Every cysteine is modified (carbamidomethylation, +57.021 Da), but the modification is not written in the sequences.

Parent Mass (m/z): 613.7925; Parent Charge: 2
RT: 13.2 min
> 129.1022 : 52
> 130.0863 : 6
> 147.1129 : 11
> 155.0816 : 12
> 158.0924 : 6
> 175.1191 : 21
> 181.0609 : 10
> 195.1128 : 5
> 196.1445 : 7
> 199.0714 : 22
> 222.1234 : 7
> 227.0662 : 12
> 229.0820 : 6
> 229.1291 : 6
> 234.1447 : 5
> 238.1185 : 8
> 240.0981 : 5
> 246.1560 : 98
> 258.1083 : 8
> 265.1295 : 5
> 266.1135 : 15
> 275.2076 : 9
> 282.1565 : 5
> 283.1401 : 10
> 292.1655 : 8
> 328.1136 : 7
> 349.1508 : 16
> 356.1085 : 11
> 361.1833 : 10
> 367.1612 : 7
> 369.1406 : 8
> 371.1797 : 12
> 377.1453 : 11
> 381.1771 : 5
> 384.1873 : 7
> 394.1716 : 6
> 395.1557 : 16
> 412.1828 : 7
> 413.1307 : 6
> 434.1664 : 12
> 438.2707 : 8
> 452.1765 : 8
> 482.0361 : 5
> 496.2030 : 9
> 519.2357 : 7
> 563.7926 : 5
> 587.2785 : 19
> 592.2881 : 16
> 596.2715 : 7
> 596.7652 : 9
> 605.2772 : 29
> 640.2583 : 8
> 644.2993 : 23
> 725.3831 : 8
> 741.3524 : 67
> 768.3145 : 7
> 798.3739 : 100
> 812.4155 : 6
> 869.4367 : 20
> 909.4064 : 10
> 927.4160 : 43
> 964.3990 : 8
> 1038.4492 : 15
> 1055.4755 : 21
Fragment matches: internal-GP (155.0816), y1-NH3 (158.0924), y1 (175.1191), y2-NH3 (229.1291), internal-QE-H2O (240.0981), y2 (246.1560), internal-QE (258.1083), b2-H2O (282.1565), b2-NH3 (283.1401), y3 (361.1833), y7²⁺ (371.1797), internal-PGPE (381.1771), b3-NH3 (412.1828), internal-PGPED (496.2030), y10-H2O²⁺ (519.2357), y5 (587.2785), p-NH3²⁺ (605.2772), y6 (644.2993), y7 (741.3524), y8 (798.3739), y9-H2O (909.4064), y9 (927.4160), b9-NH3 (964.3990), y10-NH3 (1038.4492), y10 (1055.4755)
Peptide call: (+43.01)-KQEGPGPEDAR (confidence 0.99)
Modified residues: carbamylation on the N-terminus
Monoisotopic mass: 1225.5687 Da
Mass error: +1.4 ppm
Intensity explained: 58%
Protein match: Zinc finger protein 512B (ZNF512B, Q96KM6)
Protein's organism: Homo sapiens
Precursor neutral mass: 1225.570 Da

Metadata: Organism: Homo sapiens. Sample details: clinical group: histologically normal; time: adult; material: CD4+ T cells; extract: basic reversed-phase peptide fractionation; method: basic reversed-phase fractionation, LTQ Orbitrap Elite; fraction: 14. Proteins were proteolysed with trypsin. The data were collected using HCD fragmentation.